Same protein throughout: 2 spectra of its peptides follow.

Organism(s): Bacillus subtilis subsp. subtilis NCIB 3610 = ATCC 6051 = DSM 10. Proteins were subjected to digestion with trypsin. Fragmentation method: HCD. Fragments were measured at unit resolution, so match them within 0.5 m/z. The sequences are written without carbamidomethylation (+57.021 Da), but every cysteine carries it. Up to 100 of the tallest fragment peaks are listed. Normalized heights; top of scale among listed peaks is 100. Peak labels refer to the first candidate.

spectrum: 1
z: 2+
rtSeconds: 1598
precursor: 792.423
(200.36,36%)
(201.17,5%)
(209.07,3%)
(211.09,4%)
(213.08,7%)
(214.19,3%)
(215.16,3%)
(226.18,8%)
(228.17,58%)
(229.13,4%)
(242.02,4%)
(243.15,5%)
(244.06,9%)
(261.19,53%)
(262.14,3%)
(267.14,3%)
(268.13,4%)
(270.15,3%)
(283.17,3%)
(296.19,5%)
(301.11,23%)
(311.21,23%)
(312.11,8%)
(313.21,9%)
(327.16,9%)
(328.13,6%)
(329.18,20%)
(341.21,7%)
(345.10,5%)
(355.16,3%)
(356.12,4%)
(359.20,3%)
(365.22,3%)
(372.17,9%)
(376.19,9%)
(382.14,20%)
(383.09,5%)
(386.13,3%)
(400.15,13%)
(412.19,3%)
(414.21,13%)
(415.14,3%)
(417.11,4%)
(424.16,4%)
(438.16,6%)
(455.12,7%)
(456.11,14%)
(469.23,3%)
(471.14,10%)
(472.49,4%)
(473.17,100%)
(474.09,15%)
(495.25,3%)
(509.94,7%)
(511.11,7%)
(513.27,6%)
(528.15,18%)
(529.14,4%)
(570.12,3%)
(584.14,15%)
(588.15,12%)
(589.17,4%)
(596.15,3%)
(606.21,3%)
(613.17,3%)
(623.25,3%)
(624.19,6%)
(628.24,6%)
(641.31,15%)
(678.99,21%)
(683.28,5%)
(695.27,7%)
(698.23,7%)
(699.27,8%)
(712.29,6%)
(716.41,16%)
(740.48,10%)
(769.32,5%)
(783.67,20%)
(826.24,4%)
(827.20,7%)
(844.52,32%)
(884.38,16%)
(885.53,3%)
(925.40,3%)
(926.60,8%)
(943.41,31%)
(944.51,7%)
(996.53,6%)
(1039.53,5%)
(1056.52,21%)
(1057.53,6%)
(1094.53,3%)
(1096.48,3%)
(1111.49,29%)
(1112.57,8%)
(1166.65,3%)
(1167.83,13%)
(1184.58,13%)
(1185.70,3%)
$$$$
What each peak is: 211.09 is b2-NH3, 228.17 is b2, 243.15 is y2-H2O, 244.06 is y2-NH3, 261.19 is y2, 301.11 is a3, 311.21 is b3-H2O, 329.18 is b3, 359.20 is y3-NH3, 372.17 is a4, 376.19 is y3, 382.14 is b4-H2O, 400.15 is b4, 456.11 is y4-NH3, 473.17 is y4, 474.09 is y4+i, 528.15 is b5, 529.14 is b5+i, 588.15 is y5, 589.17 is y5+i, 623.25 is b6-H2O, 624.19 is b6-NH3, 641.31 is b6, 678.99 is y12²⁺, 698.23 is y6-H2O, 699.27 is y6-NH3, 716.41 is y6, 740.48 is b7, 783.67 is precursor-H2O²⁺, 844.52 is y7, 925.40 is y8-H2O, 943.41 is y8, 944.51 is y8+i, 996.53 is b9, 1039.53 is y9-NH3, 1056.52 is y9, 1057.53 is y9+i, 1094.53 is b10-NH3, 1111.49 is b10, 1112.57 is b10+i, 1166.65 is y10-H2O, 1184.58 is y10, 1185.70 is y10+i
Proposed peptides: {"NITAQIVKQDPDNK": "99%"}

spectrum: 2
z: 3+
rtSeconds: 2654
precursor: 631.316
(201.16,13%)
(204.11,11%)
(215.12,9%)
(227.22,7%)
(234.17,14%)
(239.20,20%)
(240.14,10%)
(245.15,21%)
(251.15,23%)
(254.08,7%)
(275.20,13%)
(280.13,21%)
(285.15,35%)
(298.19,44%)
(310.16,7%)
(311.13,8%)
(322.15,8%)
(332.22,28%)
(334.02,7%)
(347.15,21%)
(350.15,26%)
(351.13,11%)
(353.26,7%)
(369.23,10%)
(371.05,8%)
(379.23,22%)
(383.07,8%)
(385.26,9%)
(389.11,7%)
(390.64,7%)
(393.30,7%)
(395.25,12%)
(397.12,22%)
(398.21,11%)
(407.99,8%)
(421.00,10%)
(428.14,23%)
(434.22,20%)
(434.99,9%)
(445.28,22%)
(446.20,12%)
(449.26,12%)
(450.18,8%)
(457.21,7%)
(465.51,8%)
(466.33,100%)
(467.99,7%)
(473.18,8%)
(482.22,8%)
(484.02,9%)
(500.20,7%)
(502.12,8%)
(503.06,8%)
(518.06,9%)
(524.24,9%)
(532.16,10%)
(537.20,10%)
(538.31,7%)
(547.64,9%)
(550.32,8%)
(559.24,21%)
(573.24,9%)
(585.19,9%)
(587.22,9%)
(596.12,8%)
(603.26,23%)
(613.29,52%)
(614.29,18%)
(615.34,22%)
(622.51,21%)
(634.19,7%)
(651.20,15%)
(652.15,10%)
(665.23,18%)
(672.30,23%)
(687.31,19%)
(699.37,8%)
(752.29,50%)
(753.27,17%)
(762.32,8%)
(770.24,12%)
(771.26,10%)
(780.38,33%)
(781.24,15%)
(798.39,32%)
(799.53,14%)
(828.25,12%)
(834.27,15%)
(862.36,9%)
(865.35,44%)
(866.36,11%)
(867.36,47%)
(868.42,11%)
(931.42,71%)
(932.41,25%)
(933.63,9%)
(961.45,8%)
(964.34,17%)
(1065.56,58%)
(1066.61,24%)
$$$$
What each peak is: 251.15 is b2, 322.15 is a3, 332.22 is b3-H2O, 350.15 is b3, 390.64 is b7-H2O²⁺, 395.25 is y3, 449.26 is b4, 457.21 is y7-H2O²⁺, 466.33 is y7²⁺, 524.24 is y4, 547.64 is y8²⁺, 550.32 is b5, 603.26 is b10²⁺, 687.31 is y5, 798.39 is b7, 799.53 is b7+i, 834.27 is y6, 931.42 is y7, 932.41 is y7+i, 961.45 is b8
Proposed peptides: {"LHVVTTFYPM[Oxidation]YEFTK": "99%"}

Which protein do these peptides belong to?
High-affinity zinc uptake system protein ZnuA (znuA, O34966).

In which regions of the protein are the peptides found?
LHVVTTFYPMYEFTK (37-51), NITAQIVKQDPDNK (162-175).

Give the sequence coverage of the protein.
9% (29 of 319 residues).